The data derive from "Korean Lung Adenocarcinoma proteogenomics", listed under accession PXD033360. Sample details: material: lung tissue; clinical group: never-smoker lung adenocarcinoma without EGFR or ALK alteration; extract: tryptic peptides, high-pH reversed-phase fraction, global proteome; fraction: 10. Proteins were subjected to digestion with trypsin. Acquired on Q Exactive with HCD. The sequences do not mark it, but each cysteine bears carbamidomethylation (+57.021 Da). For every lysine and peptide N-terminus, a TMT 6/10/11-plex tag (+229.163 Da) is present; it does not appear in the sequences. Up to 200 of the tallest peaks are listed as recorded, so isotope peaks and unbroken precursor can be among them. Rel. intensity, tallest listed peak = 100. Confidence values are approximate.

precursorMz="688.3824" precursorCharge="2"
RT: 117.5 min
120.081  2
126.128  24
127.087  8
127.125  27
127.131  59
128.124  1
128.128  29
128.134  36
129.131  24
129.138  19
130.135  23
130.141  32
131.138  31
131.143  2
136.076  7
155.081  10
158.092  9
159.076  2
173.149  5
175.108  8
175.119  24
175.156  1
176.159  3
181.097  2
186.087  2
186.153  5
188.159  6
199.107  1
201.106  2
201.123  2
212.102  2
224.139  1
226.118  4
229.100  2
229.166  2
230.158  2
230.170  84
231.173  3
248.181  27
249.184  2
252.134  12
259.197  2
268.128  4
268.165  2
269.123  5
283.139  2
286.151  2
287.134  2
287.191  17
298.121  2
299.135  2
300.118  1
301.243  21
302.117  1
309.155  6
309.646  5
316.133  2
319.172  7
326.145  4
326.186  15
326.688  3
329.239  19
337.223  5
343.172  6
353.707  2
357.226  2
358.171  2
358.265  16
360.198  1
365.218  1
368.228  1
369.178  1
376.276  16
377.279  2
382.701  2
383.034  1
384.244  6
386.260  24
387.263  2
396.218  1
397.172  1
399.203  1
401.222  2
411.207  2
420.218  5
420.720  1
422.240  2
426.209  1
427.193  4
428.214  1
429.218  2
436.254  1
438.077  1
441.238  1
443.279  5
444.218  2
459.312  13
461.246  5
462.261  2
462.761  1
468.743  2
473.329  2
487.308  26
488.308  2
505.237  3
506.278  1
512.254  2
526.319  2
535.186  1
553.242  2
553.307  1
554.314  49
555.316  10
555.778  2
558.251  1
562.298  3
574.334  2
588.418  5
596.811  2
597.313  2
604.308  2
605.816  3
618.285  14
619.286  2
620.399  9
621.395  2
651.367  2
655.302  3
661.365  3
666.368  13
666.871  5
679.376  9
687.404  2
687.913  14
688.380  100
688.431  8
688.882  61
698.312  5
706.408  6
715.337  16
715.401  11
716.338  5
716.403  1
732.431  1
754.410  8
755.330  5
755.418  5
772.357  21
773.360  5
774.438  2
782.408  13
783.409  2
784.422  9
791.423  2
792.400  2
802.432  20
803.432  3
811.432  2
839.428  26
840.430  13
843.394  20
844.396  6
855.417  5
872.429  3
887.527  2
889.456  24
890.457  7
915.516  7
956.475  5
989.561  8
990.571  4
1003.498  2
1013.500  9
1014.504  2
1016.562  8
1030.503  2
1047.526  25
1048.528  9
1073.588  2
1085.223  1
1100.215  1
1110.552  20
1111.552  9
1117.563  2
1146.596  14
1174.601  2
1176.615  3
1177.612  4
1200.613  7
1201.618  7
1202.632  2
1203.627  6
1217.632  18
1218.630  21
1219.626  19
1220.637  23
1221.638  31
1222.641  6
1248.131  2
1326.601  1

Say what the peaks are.
* 175.12 = y1 +R
* 360.20 = y3 +GQ
* 461.25 = y4 +T
* 574.33 = y5 +L
* 661.37 = y6 +S
* 792.40 = y7 +M
* 889.46 = y8 +P
* 1047.53 = y10 +GT
* 329.24 = b1 +V
* 386.26 = b2 +G
* 487.31 = b3 +T
* 715.40 = b5 +PM
* 802.43 = b6 +S
* 915.52 = b7 +L
* 1016.56 = b8 +T
* 1073.59 = b9 +G
* 158.09 = y1-17
* 286.15 = y2-17
* 343.17 = y3-17
* 444.22 = y4-17
* 872.43 = y8-17
* 1030.50 = y10-17
* 784.42 = b6-18
* 301.24 = a1
* 358.27 = a2
* 459.31 = a3
* 687.40 = a5
* 774.44 = a6
* 887.53 = a7
* 679.38 = precursor-18(2+)
* 688.38 = precursor(2+)
* 269.12 = int TGQ-18
* 287.13 = int TGQ
* 298.12 = int PMS-18
* 316.13 = int PMS
* 429.22 = int PMSL
* 230.17 = tag ion
* 126.13 = tag reporter
* 127.13 = tag reporter
* 127.13 = tag reporter
* 128.12 = tag reporter
* 128.13 = tag reporter
* 128.13 = tag reporter
* 129.13 = tag reporter
* 129.14 = tag reporter
* 130.14 = tag reporter
* 130.14 = tag reporter
* 131.14 = tag reporter
* 131.14 = tag reporter
* 231.17 = tag ion 13C
* 387.26 = b2 13C
* 488.31 = b3 13C
* 688.88 = precursor(2+) 13C
* 716.40 = b5 13C
* 803.43 = b6 13C
* 890.46 = y8 13C
* 1048.53 = y10 13C

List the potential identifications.
VGTPMSLTGQR 99%

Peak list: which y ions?
y1, y3, y4, y5, y6, y7, y8 and y10.

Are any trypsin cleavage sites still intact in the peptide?
No missed cleavages.

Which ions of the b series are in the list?
b1, b2, b3, b5, b6, b7, b8 and b9.